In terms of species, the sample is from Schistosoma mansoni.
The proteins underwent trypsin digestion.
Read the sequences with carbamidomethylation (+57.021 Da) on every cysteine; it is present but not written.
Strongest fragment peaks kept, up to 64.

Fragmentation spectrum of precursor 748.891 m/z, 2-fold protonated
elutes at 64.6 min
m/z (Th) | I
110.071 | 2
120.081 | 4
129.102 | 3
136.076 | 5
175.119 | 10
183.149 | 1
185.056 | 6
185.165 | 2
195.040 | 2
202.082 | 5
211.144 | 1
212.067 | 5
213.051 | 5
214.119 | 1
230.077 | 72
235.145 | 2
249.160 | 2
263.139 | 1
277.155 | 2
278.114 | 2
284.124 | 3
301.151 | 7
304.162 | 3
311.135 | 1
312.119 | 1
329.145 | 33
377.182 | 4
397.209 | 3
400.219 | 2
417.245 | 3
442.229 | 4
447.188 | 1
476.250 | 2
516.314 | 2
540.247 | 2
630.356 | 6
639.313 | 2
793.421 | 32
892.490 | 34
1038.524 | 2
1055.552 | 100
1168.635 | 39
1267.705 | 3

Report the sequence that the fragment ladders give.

The precursor appears at m/z 748.891 with charge 2+; its neutral mass is 1495.767 Da.

Stepping through the y ions from the C-terminus, beginning from water plus a proton (19.018):
y1 175.119: +156.101 = R
y2 304.162: +129.043 = E
y3 417.245: +113.083 = L/I
y4 516.314: +99.069 = V
y5 630.356: +114.042 = N
y6 793.421: +163.065 = Y
y7 892.490: +99.069 = V
y8 1055.552: +163.062 = Y
y9 1168.635: +113.083 = L/I
y10 1267.705: +99.070 = V
Mass difference, last y ion to MH+: 229.07 = a gap that may be D + N (this step gives no order)

b series read N-terminus first; origin at a proton (1.007):
b2 230.077: +229.070 = a gap that may be D + N (this step gives no order)
b3 329.145: +99.068 = V
b4 442.229: +113.084 = L/I

The steps fix [229.070 Da]VLYVYNVLER, where a mass stands for residues that they leave open. I and L are not distinguished.

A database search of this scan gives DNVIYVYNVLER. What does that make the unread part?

Gap 229.070 -> DN (229.070)
Its calculated mass is 1495.767 Da, and the precursor gives 1495.767.

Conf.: 0.99
Peak labels: 136.076 Imm-Y | 175.119 y_1 | 202.082 a_2 | 212.067 b_2-H2O | 213.051 b_2-NH3 | 214.119 internal NV | 230.077 b_2 | 235.145 internal YV-CO | 249.160 internal IY-CO | 263.139 internal YV | 277.155 internal IY | 278.114 internal YN | 301.151 a_3 | 304.162 y_2 | 311.135 b_3-H2O | 312.119 b_3-NH3 | 329.145 b_3 | 377.182 internal VYN | 400.219 y_3-NH3 | 417.245 y_3 | 442.229 b_4 | 476.250 internal VYNV | 516.314 y_4 | 540.247 internal YVYN | 630.356 y_5 | 793.421 y_6 | 892.490 y_7 | 1038.524 y_8-NH3 | 1055.552 y_8 | 1168.635 y_9 | 1267.705 y_10